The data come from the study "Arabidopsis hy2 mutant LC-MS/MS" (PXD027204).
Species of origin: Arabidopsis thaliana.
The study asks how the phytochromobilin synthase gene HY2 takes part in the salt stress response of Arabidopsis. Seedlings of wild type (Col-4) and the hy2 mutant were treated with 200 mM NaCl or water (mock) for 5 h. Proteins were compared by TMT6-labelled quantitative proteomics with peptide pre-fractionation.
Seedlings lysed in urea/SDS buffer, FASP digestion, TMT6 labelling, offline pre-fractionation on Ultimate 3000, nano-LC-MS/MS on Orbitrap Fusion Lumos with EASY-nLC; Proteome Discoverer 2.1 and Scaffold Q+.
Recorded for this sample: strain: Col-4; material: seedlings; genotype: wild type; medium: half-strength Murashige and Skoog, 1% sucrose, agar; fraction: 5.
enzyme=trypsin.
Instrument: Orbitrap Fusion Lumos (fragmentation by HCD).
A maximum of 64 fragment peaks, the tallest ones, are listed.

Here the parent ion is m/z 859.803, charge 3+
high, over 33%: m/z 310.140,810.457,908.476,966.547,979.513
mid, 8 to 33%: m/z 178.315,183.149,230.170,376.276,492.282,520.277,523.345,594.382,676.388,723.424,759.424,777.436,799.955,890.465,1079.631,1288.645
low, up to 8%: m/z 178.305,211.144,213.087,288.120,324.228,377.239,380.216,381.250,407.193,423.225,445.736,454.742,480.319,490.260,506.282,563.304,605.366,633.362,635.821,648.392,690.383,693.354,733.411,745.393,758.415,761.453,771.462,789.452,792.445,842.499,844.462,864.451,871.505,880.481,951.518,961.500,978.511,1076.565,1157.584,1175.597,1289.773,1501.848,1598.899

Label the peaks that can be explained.
376.276 [y1]; 523.345 [y2]; 594.382 [y3]; 723.424 [y4]; 810.457 [y5]; 966.547 [y7]; 1079.631 [y8]; 1289.773 [y10]; 1501.848 [y12]; 1598.899 [y13]; 799.955 [y13²⁺]; 951.518 [y16²⁺]; 377.239 [b1]; 506.282 [b2]; 563.304 [b3]; 676.388 [b4]; 777.436 [b5]; 908.476 [b6]; 979.513 [b7]; 1076.565 [b8]; 1288.645 [b10]; 792.445 [y5-H2O]; 759.424 [b5-H2O]; 890.465 [b6-H2O]; 961.500 [b7-H2O]; 648.392 [a4]; 880.481 [a6]; 183.149 [PI-CO internal]; 211.144 [PI internal]; 213.087 [PD internal]; 288.120 [SEA internal]; 310.140 [PPD internal]; 324.228 [PIL internal]; 381.250 [PILG internal]; 407.193 [PPDP internal]; 423.225 [PDPI internal]; 480.319 [PILGV internal]; 520.277 [PPDPI internal]; 633.362 [PPDPIL internal]; 230.170 [tag ion]

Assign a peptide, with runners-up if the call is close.
1. [TMT6plex]-FEGITMAPPDPILGVSEAFK[TMT6plex] - probable, 90%

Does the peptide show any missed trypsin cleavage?
No missed sites.

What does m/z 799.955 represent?
The m/z 799.955 peak is y13²⁺, meaning the last 13 residues (PPDPILGVSEAFK), charge 2+.